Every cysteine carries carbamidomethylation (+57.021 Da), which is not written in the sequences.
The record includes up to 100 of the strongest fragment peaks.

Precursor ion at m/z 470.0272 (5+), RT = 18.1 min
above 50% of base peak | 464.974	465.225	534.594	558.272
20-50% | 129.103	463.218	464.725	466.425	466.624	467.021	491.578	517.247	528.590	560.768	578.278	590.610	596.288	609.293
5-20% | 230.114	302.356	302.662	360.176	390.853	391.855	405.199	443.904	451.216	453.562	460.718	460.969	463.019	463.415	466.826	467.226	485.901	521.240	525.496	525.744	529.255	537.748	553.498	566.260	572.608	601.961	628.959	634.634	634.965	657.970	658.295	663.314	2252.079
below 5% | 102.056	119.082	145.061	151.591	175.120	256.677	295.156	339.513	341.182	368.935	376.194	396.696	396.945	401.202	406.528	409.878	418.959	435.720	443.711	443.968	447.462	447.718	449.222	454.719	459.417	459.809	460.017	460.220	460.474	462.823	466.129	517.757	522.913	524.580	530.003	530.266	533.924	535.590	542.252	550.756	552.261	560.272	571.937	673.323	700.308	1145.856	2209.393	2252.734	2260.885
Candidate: KTQSN(deam)NAENKRPEEDRESGR (about even, 55%); alternatively KTQ(deam)SNNAENKRPEEDRESGR (less likely, 25%); alternatively KTQSNNAEN(deam)KRPEEDRESGR (less likely, 15%)
Protein: Serine/threonine-protein kinase MARK2 (MARK2, Q7KZI7) | Location: 426-445 | Species: Homo sapiens
Fragment matches (first sequence): y13³⁺ 534.594 | y14³⁺ 558.272 | y12³⁺ 491.578 | y15³⁺ 596.288 | prec-NH3⁵⁺ 466.624 | prec-H2O⁵⁺ 466.425 | prec-NH3⁵⁺ iso1 466.826 | y6²⁺ 360.176 | y9²⁺ 537.748 | y16³⁺ iso1 634.965 | y11³⁺ 453.562 | y5²⁺ 302.662 | y16³⁺ 634.634 | y1 175.120 | b5 560.272 | immonium E 102.056 | b3-NH3 341.182

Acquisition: The origin of the sample is Homo sapiens. Experimental condition: material: cultured breast cancer cells. Protease used: trypsin. The fragmentation method was HCD.